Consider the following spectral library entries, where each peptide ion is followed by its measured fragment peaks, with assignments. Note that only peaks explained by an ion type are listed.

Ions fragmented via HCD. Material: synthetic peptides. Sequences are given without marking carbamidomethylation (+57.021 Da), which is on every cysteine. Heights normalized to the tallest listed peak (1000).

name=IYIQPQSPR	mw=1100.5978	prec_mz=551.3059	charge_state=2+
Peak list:
136.076 / 62 = Imm-Y
175.119 / 18 = y1
242.150 / 156 = internal-IQ
249.159 / 331 = a2
272.171 / 35 = y2
277.154 / 605 = b2
292.661 / 18 = y5^2
347.685 / 20 = y6-H2O^2
356.691 / 38 = y6^2
359.204 / 40 = y3
390.239 / 183 = b3
405.214 / 92 = internal-YIQ
413.232 / 261 = y7^2
486.248 / 14 = y8-NH3^2
487.263 / 17 = y4
490.302 / 30 = a4
494.765 / 102 = y8^2
518.298 / 204 = b4
584.315 / 1000 = y5
695.349 / 15 = y6-NH3
712.373 / 379 = y6
808.429 / 20 = y7-NH3
825.457 / 538 = y7
Match confidence: high